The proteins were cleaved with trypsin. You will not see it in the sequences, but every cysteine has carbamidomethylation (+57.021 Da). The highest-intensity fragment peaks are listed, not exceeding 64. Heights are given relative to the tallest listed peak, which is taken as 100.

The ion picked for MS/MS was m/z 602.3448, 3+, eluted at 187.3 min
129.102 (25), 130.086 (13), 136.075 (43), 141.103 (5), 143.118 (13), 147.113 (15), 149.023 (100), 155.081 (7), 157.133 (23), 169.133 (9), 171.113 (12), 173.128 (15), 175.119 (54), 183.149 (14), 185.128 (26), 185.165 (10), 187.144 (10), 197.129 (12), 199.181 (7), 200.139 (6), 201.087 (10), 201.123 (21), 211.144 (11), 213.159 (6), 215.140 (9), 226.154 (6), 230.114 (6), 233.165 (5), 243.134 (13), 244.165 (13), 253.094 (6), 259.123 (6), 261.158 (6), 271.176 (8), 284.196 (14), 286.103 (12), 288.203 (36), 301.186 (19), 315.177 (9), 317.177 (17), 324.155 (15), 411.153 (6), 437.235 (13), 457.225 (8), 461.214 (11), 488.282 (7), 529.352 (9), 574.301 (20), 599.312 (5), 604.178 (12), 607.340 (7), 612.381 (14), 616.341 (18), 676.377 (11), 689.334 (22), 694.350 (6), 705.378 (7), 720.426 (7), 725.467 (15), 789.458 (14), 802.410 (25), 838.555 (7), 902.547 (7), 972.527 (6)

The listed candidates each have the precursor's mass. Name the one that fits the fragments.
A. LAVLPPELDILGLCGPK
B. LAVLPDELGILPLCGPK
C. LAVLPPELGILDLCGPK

Chosen: C (LAVLPPELGILDLCGPK). Match counts for b and y ions: 9 for A, 7 for B and 11 for C.

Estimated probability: 99%
Labelled peaks: 185.128 -> b2, 129.102 -> y1-H2O, 802.410 -> y7, 157.133 -> a2, 689.334 -> y6, 574.301 -> y5, 301.186 -> y3, 324.155 -> int PPE, 147.113 -> y1, 284.196 -> b3, 244.165 -> y2, 130.086 -> y1-NH3, 461.214 -> y4, 607.340 -> int PPELGI, 720.426 -> b7, 972.527 -> y9, 226.154 -> y2-H2O, 599.312 -> y11-NH3²⁺